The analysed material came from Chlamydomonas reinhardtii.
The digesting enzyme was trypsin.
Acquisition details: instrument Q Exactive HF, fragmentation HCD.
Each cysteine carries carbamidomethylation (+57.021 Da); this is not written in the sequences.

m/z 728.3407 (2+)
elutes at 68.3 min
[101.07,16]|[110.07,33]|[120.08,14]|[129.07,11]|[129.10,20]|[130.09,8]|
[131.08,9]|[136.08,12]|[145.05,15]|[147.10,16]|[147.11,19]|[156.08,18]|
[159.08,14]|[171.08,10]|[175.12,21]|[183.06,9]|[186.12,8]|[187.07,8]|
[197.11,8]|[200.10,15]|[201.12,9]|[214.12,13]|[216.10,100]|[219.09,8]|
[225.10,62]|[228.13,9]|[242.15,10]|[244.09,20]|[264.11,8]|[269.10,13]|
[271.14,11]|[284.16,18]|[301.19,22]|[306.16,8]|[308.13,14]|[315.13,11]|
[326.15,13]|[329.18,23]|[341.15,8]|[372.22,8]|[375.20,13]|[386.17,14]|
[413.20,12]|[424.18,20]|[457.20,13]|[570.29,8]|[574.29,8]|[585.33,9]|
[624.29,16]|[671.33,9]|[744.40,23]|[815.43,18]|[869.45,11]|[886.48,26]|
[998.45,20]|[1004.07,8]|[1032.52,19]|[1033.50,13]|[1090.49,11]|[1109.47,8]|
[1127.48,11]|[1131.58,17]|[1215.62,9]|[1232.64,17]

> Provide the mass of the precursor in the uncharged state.
Computed: 1454.667 Da. Method: (m/z − 1.00728) × 2.

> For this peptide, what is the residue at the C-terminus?
It is histidine (H).

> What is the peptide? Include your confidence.
* TNLETCITVHMH | 99%

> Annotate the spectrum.
110.07: immonium H
156.08: y1
216.10: b2
269.10: y2-18
301.19: a3
329.18: b3
424.18: y3
624.29: y5
998.45: y8
1032.52: b9
1109.47: y9-18
1127.48: y9

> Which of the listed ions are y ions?
y1, y3, y5, y8 and y9.

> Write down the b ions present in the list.
b2, b3 and b9.

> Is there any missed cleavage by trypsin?
No.

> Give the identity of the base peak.
Ion: b2. m/z: 216.10. Corresponds to the first 2 residues (TN), charge 1+.